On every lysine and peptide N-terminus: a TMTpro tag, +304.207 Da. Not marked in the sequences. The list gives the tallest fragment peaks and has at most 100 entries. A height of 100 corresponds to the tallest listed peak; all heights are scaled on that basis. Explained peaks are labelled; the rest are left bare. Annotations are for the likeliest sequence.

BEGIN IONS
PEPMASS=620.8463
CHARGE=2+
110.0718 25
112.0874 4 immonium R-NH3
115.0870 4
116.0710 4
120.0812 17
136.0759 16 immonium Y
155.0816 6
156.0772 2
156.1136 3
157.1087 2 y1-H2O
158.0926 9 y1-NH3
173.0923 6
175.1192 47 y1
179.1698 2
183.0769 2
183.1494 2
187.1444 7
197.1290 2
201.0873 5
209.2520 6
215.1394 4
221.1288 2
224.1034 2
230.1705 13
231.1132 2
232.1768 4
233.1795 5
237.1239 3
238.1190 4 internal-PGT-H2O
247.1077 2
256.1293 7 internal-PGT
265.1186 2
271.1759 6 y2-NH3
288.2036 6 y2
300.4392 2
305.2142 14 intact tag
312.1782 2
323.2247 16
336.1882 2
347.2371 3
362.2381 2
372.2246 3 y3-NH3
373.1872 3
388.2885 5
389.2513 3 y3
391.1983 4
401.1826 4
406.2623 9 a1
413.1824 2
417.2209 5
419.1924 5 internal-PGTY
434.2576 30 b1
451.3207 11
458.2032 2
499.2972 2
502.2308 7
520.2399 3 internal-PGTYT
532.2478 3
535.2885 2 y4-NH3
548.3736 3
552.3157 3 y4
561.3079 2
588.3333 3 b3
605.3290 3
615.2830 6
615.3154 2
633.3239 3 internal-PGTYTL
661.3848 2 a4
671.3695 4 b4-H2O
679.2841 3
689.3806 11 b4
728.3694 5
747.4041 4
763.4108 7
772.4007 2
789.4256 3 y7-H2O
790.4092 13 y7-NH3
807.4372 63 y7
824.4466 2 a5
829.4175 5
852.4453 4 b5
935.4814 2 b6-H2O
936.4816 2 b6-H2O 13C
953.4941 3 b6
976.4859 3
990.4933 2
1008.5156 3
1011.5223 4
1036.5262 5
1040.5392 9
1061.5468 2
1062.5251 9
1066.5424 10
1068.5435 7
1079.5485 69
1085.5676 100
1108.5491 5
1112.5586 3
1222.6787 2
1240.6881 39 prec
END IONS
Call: EPGTYTLR, 99%
Formula: C49[13C]7H90N12[15N]2O17
Bond coverage: 6 of 7
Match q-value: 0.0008
Taxon: Homo sapiens
Observed mass: 1239.678 Da
Stretches of unproven order: P2-G3

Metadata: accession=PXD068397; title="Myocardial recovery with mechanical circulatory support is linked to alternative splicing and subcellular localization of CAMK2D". Species of origin: Homo sapiens. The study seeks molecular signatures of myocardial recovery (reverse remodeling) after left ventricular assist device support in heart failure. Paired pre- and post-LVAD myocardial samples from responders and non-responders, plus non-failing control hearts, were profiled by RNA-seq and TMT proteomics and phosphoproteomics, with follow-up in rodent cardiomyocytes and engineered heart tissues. Digestion of the proteins employed trypsin. MS instrument: Q Exactive HF-X. Fragments with a clear isotope pattern were recalculated as singly charged ions.